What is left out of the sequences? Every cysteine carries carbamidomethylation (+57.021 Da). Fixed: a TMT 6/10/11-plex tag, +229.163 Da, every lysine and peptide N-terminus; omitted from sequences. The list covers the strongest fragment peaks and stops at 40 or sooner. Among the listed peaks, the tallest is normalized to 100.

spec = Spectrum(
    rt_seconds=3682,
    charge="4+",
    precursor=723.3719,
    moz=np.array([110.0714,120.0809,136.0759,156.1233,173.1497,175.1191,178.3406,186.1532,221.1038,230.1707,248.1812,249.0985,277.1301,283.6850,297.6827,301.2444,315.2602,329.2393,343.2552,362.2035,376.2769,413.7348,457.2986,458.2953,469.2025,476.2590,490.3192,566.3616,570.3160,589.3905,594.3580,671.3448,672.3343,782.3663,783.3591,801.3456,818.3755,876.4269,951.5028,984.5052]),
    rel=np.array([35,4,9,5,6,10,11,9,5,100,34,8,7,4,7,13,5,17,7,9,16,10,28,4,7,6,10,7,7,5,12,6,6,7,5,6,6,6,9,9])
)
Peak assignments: imm(H) (110.0714), intact tag (230.1707), b3++ (297.6827), a1 (301.2444), b1 (329.2393), b4++ (362.2035), y1 (376.2769), b2 (457.2986), b6++ (476.2590), y2 (490.3192), a3 (566.3616), y8++ (570.3160), y3 (589.3905), b3 (594.3580), b13++ (876.4269)
Top hit: VQHELDEAEERADIAESQVNK and a sodium ion in place of a proton (+21.982 Da), position not fixed by the fragments (tentative, 40%)

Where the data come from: Origin (species): Homo sapiens. The study screens proteins in lower extremity arteries from patients with type 2 diabetes and from non-diabetic controls to find therapeutic targets for diabetic vascular complications. Three diabetic and three control artery samples, obtained at amputation, were labelled with a 6-plex TMT and measured together in repeated injections. The sample: material: lower extremity artery. The digest was prepared with trypsin. The fragmentation method was HCD, and the measurements were made on TripleTOF 5600.